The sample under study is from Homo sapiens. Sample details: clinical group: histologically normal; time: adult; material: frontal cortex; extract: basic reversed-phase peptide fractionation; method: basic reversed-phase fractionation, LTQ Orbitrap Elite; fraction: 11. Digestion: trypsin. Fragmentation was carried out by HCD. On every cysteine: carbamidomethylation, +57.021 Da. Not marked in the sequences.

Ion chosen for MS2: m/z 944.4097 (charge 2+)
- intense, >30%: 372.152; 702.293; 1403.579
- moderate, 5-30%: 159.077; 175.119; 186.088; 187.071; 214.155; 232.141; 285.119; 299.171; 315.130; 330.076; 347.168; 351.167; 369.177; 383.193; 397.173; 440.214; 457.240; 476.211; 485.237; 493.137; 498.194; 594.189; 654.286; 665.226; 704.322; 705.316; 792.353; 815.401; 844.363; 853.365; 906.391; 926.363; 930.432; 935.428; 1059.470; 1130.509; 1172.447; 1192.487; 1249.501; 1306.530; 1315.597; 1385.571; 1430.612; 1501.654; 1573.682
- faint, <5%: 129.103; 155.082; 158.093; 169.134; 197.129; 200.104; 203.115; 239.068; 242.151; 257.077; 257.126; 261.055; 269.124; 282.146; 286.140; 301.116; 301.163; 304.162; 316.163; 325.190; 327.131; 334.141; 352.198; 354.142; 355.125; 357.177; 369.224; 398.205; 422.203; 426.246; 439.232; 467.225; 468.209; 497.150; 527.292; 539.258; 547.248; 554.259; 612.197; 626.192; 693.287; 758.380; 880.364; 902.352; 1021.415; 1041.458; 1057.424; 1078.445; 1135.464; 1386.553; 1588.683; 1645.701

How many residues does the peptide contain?
A total of 21 residues.

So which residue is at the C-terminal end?
R (arginine).

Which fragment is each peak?
175.119 -> y1; 232.141 -> y2; 347.168 -> y3; 476.211 -> y4; 547.248 -> y5; 705.316 -> y7; 792.353 -> y8; 906.391 -> y9; 1021.415 -> y10; 1078.445 -> y11; 1135.464 -> y12; 1192.487 -> y13; 1249.501 -> y14; 1306.530 -> y15; 1403.579 -> y16; 702.293 -> y16(2+); 1573.682 -> y18; 187.071 -> b2; 315.130 -> b3; 372.152 -> b4; 485.237 -> b5; 158.093 -> y1-17; 1385.571 -> y16-18; 1386.553 -> y16-17; 693.287 -> y16-18(2+); 354.142 -> b4-18; 355.125 -> b4-17; 467.225 -> b5-18; 468.209 -> b5-17; 159.077 -> a2; 457.240 -> a5; 155.082 -> int(PG); 186.088 -> int(QG); 200.104 -> int(AQ); 257.126 -> int(AQG); 269.124 -> int(PGGG); 299.171 -> int(QGL); 325.190 -> int(GLPG)

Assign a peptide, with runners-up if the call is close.
1. DAQGLPGGGGGDNSGTAEN(+0.98)GR, probability 0.99

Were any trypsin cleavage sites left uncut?
It has none.

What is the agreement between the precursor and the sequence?
The m/z should be 944.4068 in theory, so the error is +3.1 ppm.

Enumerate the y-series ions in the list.
y1, y2, y3, y4, y5, y7, y8, y9, y10, y11, y12, y13, y14, y15, y16 and y18.